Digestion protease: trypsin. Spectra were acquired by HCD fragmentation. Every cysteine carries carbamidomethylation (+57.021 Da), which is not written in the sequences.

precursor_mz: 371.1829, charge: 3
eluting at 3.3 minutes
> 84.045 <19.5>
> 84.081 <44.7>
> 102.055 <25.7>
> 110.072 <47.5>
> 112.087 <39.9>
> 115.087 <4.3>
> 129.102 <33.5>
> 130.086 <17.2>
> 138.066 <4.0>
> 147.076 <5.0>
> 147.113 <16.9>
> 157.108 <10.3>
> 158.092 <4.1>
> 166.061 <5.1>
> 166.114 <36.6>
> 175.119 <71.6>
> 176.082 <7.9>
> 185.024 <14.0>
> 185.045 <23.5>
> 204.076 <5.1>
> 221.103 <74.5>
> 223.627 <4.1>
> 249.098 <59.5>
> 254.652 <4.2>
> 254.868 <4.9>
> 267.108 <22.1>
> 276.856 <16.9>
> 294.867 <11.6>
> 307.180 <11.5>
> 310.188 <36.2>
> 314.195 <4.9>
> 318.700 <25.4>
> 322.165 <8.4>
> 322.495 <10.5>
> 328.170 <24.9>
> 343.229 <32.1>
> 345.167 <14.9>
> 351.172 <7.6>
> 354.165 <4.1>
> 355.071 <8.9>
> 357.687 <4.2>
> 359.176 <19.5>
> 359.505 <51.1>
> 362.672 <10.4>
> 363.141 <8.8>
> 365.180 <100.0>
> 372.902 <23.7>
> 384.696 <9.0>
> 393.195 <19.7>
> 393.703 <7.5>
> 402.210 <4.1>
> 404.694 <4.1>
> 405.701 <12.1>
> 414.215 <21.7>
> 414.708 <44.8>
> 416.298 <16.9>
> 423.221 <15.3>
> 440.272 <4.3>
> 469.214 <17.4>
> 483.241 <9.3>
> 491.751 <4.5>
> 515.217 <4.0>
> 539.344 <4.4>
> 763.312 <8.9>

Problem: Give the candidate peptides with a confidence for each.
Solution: EHNERDRR
Assignment confidence: confident
Lower-ranked matches: none found

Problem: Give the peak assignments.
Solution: 84.045 [imm E-18], 102.055 [a_1], 110.072 [imm H], 112.087 [imm R-17], 157.108 [y_1-18], 158.092 [y_1-17], 166.114 [y_2(2+)], 175.119 [y_1], 223.627 [y_3(2+)], 249.098 [b_2-18], 267.108 [b_2], 314.195 [y_2-17], 328.170 [y_7(3+)], 357.687 [y_5-17(2+)], 363.141 [b_3-18], 365.180 [precursor-18(3+)], 414.215 [y_6-18(2+)], 414.708 [y_6-17(2+)], 423.221 [y_6(2+)], 469.214 [b_7(2+)], 483.241 [y_7-17(2+)], 491.751 [y_7(2+)], 515.217 [internal NERD], 763.312 [b_6-18]